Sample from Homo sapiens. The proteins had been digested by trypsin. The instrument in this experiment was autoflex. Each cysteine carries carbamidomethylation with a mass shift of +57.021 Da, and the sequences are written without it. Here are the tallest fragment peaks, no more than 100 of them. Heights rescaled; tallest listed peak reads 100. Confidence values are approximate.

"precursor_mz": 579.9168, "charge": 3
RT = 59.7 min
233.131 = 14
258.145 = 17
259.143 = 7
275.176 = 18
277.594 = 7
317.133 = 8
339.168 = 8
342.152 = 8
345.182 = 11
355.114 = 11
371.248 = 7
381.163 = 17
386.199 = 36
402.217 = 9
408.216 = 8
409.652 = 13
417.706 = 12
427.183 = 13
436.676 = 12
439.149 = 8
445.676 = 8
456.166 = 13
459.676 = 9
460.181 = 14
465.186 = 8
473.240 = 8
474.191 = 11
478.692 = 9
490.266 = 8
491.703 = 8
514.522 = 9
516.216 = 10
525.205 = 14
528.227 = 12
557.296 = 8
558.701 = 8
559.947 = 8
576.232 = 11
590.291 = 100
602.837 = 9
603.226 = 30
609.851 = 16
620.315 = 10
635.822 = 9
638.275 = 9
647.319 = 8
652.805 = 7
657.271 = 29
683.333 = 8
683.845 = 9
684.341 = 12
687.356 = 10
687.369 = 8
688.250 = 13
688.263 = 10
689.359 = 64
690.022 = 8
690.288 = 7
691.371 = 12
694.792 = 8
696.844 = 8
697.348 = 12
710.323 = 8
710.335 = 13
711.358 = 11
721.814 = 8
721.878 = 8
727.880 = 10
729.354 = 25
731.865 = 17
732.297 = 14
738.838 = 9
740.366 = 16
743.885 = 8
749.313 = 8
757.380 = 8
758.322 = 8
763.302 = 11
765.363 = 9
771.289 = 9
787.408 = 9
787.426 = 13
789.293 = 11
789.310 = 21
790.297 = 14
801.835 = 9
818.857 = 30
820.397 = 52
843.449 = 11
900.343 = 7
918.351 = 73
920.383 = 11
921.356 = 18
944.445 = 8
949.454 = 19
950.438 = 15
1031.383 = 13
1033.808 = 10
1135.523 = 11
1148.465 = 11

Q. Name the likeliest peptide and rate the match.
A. TCGHFWEMVWEQK
Confidence: 99%

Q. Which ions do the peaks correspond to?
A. 275.176 is y2, 590.291 is y4, 689.359 is y5, 345.182 is y5^2+, 820.397 is y6, 949.454 is y7, 1135.523 is y8, 710.335 is y10^2+, 738.838 is y11^2+, 818.857 is y12^2+, 456.166 is b4, 603.226 is b5, 789.310 is b6, 918.351 is b7, 459.676 is b7^2+, 525.205 is b8^2+, 1148.465 is b9, 732.297 is b11^2+, 258.145 is y2-NH3, 386.199 is y3-H2O, 771.289 is b6-H2O, 900.343 is b7-H2O, 1031.383 is b8-H2O